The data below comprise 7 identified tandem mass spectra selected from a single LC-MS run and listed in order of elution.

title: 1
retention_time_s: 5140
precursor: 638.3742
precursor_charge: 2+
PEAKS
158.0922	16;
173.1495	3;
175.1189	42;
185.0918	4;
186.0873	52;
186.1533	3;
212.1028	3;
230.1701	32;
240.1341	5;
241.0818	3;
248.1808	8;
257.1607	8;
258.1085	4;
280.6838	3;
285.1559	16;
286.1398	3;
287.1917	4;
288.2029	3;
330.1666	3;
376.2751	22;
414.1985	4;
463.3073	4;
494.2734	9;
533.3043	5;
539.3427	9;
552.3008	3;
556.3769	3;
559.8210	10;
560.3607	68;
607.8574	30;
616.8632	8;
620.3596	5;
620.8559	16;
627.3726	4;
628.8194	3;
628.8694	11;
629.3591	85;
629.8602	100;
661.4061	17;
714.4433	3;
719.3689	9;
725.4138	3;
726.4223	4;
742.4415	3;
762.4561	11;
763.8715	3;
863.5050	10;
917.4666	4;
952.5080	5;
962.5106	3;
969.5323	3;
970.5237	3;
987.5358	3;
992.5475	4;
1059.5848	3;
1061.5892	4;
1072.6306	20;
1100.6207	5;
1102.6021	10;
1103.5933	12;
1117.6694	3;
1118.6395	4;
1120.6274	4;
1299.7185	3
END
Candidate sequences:
  (tmt)-GLRGEASSLR as its M+1 isotope, 99%
Peak identities: 175.1189 y1, 288.2029 y2, 533.3043 y5, 719.3689 y7, 287.1917 b1, 556.3769 b3, 742.4415 b5, 987.5358 b8, 494.2734 b8²⁺, 1100.6207 b9, 158.0922 y1-NH3, 725.4138 b5-NH3, 969.5323 b8-H2O, 970.5237 b8-NH3, 714.4433 a5, 1072.6306 a9, 628.8694 precursor-H2O²⁺, 629.3591 precursor-NH3²⁺, 258.1085 int. GEA, 230.1701 cleaved tag, 629.8602 precursor-NH3²⁺ isotope, 726.4223 b5-NH3 isotope

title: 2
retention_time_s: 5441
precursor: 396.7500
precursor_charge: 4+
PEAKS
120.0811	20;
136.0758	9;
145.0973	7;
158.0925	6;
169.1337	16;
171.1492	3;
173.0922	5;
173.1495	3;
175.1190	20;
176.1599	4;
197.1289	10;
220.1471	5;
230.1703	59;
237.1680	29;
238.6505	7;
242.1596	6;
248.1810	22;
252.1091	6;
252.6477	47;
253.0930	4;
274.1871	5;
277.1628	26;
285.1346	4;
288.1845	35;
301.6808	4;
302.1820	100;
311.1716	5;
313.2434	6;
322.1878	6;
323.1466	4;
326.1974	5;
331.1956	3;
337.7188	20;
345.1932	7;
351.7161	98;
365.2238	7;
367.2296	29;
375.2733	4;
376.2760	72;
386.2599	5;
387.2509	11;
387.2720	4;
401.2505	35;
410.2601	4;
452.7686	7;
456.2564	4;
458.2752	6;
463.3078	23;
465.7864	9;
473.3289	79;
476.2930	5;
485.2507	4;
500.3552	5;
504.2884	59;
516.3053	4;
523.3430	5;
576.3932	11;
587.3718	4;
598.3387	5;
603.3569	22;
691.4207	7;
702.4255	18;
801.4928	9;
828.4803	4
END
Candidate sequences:
  (tmt)-HHVVVPVNPK(tmt), 99%
Peak identities: 376.2760 y1, 473.3289 y2, 237.1680 y2²⁺, 587.3718 y3, 367.2296 b1, 504.2884 b2, 252.6477 b2²⁺, 603.3569 b3, 302.1820 b3²⁺, 702.4255 b4, 351.7161 b4²⁺, 801.4928 b5, 401.2505 b5²⁺, 476.2930 a2, 169.1337 int. VP-CO, 197.1289 int. VP, 311.1716 int. PVN, 230.1703 cleaved tag

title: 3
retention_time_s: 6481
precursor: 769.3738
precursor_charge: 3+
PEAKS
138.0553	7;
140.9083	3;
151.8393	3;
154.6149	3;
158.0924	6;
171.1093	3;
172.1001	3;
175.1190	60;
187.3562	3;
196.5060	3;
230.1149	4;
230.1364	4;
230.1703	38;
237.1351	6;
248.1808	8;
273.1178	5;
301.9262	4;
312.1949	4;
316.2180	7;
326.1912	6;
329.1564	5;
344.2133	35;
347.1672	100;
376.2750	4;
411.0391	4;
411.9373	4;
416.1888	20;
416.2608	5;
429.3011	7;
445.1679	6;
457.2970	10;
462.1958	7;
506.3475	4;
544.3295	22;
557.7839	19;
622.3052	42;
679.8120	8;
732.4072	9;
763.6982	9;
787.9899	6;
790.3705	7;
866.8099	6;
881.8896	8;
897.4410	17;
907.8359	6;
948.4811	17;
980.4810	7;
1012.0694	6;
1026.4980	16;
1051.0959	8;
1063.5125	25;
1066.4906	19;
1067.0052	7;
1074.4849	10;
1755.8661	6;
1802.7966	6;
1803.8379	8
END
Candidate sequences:
  (tmt)-NLSSTTDDEAPRLSQN(deam)GDR, 99%
Peak identities: 175.1190 y1, 347.1672 y3, 462.1958 y4, 790.3705 y7, 557.7839 y10²⁺, 622.3052 y11²⁺, 679.8120 y12²⁺, 881.8896 y16²⁺, 344.2133 b1, 457.2970 b2, 544.3295 b3, 732.4072 b5, 948.4811 b7, 1063.5125 b8, 980.4810 b16²⁺, 1066.4906 b18²⁺, 158.0924 y1-NH3, 273.1178 y2-NH3, 329.1564 y3-H2O, 445.1679 y4-NH3, 1026.4980 y9-NH3, 316.2180 a1, 429.3011 a2, 763.6982 precursor-NH3³⁺, 230.1703 cleaved tag

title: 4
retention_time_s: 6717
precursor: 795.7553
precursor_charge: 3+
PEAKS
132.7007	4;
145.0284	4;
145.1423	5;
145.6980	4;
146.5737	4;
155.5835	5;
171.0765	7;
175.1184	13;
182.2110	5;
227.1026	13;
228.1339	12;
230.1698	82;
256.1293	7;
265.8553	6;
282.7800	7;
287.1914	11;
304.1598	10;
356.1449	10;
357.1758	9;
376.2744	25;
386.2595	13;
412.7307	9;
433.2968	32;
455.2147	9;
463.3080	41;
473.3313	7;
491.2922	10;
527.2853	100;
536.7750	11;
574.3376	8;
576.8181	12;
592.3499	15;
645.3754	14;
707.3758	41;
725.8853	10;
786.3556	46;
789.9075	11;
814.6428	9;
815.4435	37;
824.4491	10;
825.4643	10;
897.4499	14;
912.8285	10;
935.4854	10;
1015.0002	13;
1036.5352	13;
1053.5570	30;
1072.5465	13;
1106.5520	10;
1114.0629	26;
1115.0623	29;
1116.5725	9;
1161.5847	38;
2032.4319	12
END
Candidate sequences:
  (tmt)-GVGNGRAPDVAPEEVDESK(tmt) as its M+1 isotope, 99%
Peak identities: 376.2744 y1, 463.3080 y2, 592.3499 y3, 707.3758 y4, 935.4854 y6, 1161.5847 y8, 287.1914 b1, 386.2595 b2, 1053.5570 b9, 527.2853 b9²⁺, 576.8181 b10²⁺, 789.9075 b14²⁺, 574.3376 y3-H2O, 824.4491 b7-NH3, 412.7307 b7-NH3²⁺, 1036.5352 b9-NH3, 227.1026 int. PE, 356.1449 int. PEE, 455.2147 int. PEEV, 230.1698 cleaved tag

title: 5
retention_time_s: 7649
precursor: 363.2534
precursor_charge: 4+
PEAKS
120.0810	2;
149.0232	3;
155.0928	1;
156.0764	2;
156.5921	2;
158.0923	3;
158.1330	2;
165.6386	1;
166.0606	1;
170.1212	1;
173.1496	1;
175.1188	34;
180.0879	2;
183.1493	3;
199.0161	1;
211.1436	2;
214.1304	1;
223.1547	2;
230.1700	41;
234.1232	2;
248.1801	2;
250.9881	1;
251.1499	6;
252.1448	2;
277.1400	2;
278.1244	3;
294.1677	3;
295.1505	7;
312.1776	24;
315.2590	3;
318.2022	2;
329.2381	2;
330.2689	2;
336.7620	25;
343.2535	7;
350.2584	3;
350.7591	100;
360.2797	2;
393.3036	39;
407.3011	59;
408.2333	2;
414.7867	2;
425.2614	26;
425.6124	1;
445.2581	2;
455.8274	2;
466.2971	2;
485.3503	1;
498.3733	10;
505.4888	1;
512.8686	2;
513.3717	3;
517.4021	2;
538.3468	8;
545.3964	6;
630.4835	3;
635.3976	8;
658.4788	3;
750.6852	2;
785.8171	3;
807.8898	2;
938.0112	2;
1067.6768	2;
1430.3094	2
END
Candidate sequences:
  (tmt)-LK(tmt)IPLIHR as its M+2 isotope, 99%
Peak identities: 175.1188 y1, 312.1776 y2, 156.5921 y2²⁺, 425.2614 y3, 538.3468 y4, 635.3976 y5, 318.2022 y5²⁺, 343.2535 b1, 350.7591 b2²⁺, 407.3011 b3²⁺, 455.8274 b4²⁺, 158.0923 y1-NH3, 294.1677 y2-H2O, 295.1505 y2-NH3, 408.2333 y3-NH3, 315.2590 a1, 183.1493 int. IP-CO, 211.1436 int. IP, 223.1547 int. IH-CO, 251.1499 int. IH, 230.1700 cleaved tag

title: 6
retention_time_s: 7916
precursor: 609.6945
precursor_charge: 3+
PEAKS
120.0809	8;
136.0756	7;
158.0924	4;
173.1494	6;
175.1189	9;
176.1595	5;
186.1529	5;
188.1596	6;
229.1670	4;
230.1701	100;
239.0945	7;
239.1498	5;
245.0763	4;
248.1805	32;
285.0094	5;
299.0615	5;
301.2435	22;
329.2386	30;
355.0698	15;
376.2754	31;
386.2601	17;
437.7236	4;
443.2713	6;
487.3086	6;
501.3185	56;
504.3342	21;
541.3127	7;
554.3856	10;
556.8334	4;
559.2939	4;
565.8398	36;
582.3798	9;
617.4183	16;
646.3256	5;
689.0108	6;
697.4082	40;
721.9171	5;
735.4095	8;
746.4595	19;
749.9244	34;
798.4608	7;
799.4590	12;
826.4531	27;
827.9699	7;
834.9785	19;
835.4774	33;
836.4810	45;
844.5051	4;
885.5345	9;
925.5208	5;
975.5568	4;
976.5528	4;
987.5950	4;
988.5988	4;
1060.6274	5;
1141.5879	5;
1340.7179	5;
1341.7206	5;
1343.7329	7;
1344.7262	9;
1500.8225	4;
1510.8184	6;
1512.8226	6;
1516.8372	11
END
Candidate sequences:
  (tmt)-VGPVDEVRELQK(tmt), 99%
Peak identities: 376.2754 y1, 504.3342 y2, 617.4183 y3, 746.4595 y4, 501.3185 y6²⁺, 565.8398 y7²⁺, 749.9244 y11²⁺, 329.2386 b1, 386.2601 b2, 582.3798 b4, 697.4082 b5, 826.4531 b6, 925.5208 b7, 541.3127 b8²⁺, 487.3086 y2-NH3, 885.5345 y5-NH3, 443.2713 y5-NH3²⁺, 556.8334 y7-H2O²⁺, 301.2435 a1, 554.3856 a4, 798.4608 a6, 245.0763 int. DE, 230.1701 cleaved tag

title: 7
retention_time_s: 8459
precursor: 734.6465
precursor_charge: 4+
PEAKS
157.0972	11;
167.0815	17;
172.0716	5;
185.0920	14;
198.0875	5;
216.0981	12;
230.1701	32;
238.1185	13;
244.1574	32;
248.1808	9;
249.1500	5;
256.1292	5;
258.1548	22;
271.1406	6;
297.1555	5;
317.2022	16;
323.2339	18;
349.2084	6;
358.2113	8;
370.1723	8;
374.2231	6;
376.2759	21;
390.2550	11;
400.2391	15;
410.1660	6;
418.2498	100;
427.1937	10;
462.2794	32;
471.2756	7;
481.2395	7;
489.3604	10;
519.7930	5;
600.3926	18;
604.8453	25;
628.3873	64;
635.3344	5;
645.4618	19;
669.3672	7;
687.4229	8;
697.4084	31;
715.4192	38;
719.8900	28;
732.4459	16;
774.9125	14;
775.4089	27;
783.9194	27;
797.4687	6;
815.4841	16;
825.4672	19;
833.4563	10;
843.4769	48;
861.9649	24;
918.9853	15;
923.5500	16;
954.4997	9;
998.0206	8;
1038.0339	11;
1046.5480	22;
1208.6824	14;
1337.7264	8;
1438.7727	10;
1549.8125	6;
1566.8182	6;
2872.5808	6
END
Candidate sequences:
  (tmt)-STPLSQPSANGVQTEGLDYDRLK(tmt) as its M+1 isotope, 99%
Peak identities: 376.2759 y1, 489.3604 y2, 645.4618 y3, 323.2339 y3²⁺, 923.5500 y5, 462.2794 y5²⁺, 519.7930 y6²⁺, 1208.6824 y8, 604.8453 y8²⁺, 1337.7264 y9, 669.3672 y9²⁺, 1438.7727 y10, 719.8900 y10²⁺, 1566.8182 y11, 783.9194 y11²⁺, 833.4563 y12²⁺, 861.9649 y13²⁺, 918.9853 y14²⁺, 954.4997 y15²⁺, 998.0206 y16²⁺, 1046.5480 y17²⁺, 317.2022 b1, 418.2498 b2, 628.3873 b4, 715.4192 b5, 843.4769 b6, 1549.8125 y11-NH3, 774.9125 y11-H2O²⁺, 775.4089 y11-NH3²⁺, 1038.0339 y17-NH3²⁺, 400.2391 b2-H2O, 697.4084 b5-H2O, 825.4672 b6-H2O, 390.2550 a2, 600.3926 a4, 687.4229 a5, 815.4841 a6, 157.0972 int. GV, 167.0815 int. PS-H2O, 172.0716 int. NG, 185.0920 int. PS, 198.0875 int. SQ-H2O, 216.0981 int. SQ, 238.1185 int. PSA-H2O, 256.1292 int. PSA, 271.1406 int. NGV, 370.1723 int. PSAN, 427.1937 int. PSANG, 230.1701 cleaved tag

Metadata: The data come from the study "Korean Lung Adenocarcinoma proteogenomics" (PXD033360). Organism of origin: Homo sapiens. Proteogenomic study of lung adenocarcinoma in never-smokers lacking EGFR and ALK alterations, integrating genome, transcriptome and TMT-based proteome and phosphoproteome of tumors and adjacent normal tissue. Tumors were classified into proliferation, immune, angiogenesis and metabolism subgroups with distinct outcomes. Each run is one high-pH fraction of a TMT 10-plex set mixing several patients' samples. Conditions of this sample: material: lung tissue; clinical group: never-smoker lung adenocarcinoma without EGFR or ALK alteration; extract: tryptic peptides, high-pH reversed-phase fraction, global proteome; fraction: 12. The sample was digested using trypsin. Fragment spectra were generated by HCD and measured on Q Exactive.